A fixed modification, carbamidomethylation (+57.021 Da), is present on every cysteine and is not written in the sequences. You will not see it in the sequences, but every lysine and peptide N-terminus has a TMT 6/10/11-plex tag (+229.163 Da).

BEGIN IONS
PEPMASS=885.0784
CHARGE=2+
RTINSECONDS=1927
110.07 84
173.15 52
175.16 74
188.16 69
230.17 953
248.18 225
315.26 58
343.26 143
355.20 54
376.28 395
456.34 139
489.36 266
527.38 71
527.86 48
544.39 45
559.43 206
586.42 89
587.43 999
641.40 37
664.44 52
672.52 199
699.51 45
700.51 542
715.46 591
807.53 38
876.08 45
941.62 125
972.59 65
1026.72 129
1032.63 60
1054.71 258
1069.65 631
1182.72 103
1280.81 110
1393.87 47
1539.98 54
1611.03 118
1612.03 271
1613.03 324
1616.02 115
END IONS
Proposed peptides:
1. KIPSGLPELK: secure, 99%
Mods: only the fixed ones | Monoisotopic mass: 1768.1431 Da | Intensity explained: 71% | Bond coverage: 7 of 9 | Protein: Asporin (ASPN, Q9BXN1) | Position in protein: 303-312
Fragment matches:
mz,ion
230.17,tag ion
355.20,int(IPSG)
376.28,y1
489.36,y2
527.86,b6++
559.43,a1
587.43,b1
672.52,a2
700.51,b2
715.46,y4
876.08,precursor-H2O++
941.62,b5
972.59,y7
1054.71,b6
1069.65,y8
1182.72,y9
1280.81,b8
1393.87,b9

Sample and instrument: The sample originates from Homo sapiens. Sample details: run type: fraction series; material: synovial tissue; mixed groups: rheumatoid arthritis pools and osteoarthritis pools; extract: high pH reversed-phase peptide fraction. Cleaved with trypsin. Instrument used: Q Exactive. Fragmentation used: HCD.